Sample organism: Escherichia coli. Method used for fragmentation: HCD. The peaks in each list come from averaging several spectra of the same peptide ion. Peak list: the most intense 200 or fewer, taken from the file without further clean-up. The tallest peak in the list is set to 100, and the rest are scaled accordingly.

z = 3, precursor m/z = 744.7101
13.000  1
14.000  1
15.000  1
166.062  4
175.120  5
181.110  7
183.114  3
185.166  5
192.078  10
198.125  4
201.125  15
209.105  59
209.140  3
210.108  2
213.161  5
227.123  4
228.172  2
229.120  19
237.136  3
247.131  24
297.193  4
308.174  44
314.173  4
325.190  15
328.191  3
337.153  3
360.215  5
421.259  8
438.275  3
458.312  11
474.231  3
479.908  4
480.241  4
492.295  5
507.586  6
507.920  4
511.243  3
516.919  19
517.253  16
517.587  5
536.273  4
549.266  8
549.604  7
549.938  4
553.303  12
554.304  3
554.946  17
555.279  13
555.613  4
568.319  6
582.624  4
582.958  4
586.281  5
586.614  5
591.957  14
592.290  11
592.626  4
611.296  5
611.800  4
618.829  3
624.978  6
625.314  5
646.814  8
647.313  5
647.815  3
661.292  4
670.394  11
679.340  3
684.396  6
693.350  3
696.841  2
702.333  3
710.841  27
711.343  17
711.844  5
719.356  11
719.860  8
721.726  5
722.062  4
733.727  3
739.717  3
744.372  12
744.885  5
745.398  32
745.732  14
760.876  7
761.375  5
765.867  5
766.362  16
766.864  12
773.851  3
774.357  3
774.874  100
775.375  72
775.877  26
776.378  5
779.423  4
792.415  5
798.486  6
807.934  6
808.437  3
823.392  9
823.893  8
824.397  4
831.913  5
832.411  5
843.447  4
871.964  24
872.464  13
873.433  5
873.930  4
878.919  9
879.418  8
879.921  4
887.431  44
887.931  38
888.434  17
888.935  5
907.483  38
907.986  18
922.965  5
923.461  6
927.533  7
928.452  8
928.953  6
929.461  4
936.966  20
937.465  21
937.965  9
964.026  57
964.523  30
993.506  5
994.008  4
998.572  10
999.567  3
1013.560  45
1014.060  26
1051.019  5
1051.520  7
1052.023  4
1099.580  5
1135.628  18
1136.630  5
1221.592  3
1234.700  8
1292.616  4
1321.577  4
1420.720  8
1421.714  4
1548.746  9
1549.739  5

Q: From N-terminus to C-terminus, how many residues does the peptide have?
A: 20 residues.

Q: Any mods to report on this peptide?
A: None.

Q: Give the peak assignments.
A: {"247.131": "y2", "360.215": "y3", "684.396": "y6", "228.172": "b2", "1221.592": "b11", "611.296": "b11 2+", "1292.616": "b12", "646.814": "b12 2+", "710.841": "b13 2+", "1548.746": "b14", "774.874": "b14 2+", "823.392": "b15 2+", "887.431": "b16 2+", "936.966": "b17 2+", "993.506": "b18 2+", "1051.019": "b19 2+", "229.120": "y2-H2O", "702.333": "b13-NH3 2+", "765.867": "b14-H2O 2+", "766.362": "b14-NH3 2+", "878.919": "b16-NH3 2+", "928.452": "b17-NH3 2+", "325.190": "internal PQV", "328.191": "internal VLD", "438.275": "internal PQVL", "553.303": "internal PQVLD", "554.304": "internal PQVLD M+1", "611.800": "b11 2+ M+1", "647.313": "b12 2+ M+1", "647.815": "b12 2+ M+2", "711.343": "b13 2+ M+1", "711.844": "b13 2+ M+2", "766.864": "b14-NH3 2+ M+1", "775.375": "b14 2+ M+1", "775.877": "b14 2+ M+2", "776.378": "b14 2+ M+3", "823.893": "b15 2+ M+1", "824.397": "b15 2+ M+2", "879.418": "b16-NH3 2+ M+1", "879.921": "b16-NH3 2+ M+2", "887.931": "b16 2+ M+1", "888.434": "b16 2+ M+2", "888.935": "b16 2+ M+3", "928.953": "b17-NH3 2+ M+1", "929.461": "b17-NH3 2+ M+2", "937.465": "b17 2+ M+1", "937.965": "b17 2+ M+2", "994.008": "b18 2+ M+1", "1051.520": "b19 2+ M+1", "1052.023": "b19 2+ M+2", "1549.739": "b14 M+1"}

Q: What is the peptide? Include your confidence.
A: KVYAGNEHNHAAQQPQVLDI [0.99]

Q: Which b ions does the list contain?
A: b2, b11, b12, b13, b14, b15, b16, b17, b18 and b19.

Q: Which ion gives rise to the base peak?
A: m/z 774.874 = b14 2+; the first 14 residues (KVYAGNEHNHAAQQ), charge 2+.